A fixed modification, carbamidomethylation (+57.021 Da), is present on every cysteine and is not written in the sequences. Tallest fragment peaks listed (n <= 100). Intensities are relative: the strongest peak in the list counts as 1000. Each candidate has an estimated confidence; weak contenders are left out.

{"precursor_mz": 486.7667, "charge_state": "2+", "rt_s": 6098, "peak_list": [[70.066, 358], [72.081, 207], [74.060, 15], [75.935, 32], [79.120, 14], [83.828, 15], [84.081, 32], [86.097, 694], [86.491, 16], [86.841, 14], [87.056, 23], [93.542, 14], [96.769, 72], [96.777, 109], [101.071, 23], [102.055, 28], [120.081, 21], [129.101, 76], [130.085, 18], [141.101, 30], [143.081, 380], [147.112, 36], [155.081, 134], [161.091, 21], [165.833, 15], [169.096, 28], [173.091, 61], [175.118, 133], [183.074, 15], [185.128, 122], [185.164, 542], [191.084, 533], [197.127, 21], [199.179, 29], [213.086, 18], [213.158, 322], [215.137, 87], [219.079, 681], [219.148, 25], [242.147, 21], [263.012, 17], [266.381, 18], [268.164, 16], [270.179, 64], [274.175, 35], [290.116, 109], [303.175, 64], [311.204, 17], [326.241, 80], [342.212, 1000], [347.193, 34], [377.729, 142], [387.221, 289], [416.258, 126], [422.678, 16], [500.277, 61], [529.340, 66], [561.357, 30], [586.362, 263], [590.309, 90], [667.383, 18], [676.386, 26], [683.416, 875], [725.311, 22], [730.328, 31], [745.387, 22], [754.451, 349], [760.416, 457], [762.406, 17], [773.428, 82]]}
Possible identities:
1. SMAPGIIQR (99%)
Modified residues: none; Molecular formula: C41H73N13O12S; Calculated monoisotopic mass: 971.5222 Da; Explained intensity: 60%; Bonds covered: 7 of 8; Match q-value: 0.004; Measured neutral mass: 971.519 Da
Interpreted peaks: y6++ 342.212, y6 683.416, immonium L/I 86.097, b2 219.079, a2 191.084, immonium P 70.066, y7 754.451, y5 586.362, y7++ 377.729, int. PG 155.081, y1 175.118, y3 416.258, b3 290.116, y4 529.340, y2 303.175, int. AP-CO 141.101, int. AP 169.096, immonium Q 101.071, int. IQ 242.147, int. PGI 268.164

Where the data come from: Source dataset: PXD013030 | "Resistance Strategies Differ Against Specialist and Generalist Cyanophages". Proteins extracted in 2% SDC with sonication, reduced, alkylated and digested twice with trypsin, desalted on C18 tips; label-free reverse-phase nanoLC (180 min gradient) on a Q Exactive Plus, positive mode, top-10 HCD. Recorded for this sample: organism: Synechococcus; treatment: cyanophage infection. Digestion enzyme: trypsin. Fragmentation: HCD.